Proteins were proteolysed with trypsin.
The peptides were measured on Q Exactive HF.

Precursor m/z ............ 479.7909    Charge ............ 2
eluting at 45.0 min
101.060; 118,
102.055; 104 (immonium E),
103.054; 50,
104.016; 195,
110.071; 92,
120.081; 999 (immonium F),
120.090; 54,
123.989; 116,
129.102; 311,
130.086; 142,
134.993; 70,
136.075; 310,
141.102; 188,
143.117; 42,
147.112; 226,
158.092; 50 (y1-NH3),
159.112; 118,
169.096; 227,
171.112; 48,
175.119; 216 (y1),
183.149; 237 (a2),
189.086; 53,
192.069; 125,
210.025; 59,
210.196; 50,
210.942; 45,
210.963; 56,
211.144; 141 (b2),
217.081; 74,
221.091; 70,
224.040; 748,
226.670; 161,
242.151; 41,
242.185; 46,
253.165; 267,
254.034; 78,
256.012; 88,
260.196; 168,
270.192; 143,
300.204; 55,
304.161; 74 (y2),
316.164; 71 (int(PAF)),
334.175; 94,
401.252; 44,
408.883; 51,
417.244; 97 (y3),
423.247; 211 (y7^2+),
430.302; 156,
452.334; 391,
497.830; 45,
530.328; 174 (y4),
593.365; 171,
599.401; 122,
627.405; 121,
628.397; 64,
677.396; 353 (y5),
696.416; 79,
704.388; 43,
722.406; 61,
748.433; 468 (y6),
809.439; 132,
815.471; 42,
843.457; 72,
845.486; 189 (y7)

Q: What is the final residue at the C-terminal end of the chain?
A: Arginine, R.

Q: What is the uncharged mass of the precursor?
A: A neutral mass of 957.567 Da follows from (m/z − 1.00728) × 2.

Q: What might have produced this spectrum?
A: LPAFILER
ID confidence: 0.99

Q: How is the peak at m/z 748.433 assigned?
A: It is y6 at m/z 748.433: the last 6 residues (AFILER), charge 1+.

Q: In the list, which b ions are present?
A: b2.